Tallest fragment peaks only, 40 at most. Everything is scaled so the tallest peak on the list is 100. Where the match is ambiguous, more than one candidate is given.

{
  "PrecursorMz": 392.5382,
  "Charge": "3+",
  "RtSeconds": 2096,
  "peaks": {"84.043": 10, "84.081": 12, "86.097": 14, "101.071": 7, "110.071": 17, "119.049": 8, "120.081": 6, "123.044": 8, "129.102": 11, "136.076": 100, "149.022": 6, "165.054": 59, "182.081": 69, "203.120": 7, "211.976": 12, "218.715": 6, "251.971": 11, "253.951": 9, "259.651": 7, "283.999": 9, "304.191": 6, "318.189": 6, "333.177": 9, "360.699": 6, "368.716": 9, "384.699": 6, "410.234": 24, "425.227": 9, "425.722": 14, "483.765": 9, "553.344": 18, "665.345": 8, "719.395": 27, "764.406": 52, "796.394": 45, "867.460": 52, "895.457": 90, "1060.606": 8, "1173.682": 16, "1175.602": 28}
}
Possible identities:
#1 RNKHEMVVY, almost certain
Modifications: none
Chemical formula: C51H82N16O14S
From protein: Coatomer subunit gamma-1 (COPG1, Q9Y678)
Ions assigned: y1 at 182.081, b5 at 665.345, b5(2+) at 333.177, b6 at 796.394, b7 at 895.457, b4-18(2+) at 259.651, a7 at 867.460, precursor at 1175.602, imm. K-17 at 84.081, imm. H at 110.071, imm. Y at 136.076

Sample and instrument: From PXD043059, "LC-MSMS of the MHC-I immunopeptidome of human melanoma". The sample under study is from Homo sapiens. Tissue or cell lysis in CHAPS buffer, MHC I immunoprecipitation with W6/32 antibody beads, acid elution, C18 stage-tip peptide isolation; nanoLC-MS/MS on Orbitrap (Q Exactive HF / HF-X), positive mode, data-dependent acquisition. Conditions of this sample: extract: MHC class I immunoprecipitated peptides. Digestion: none; peptides measured without protease treatment.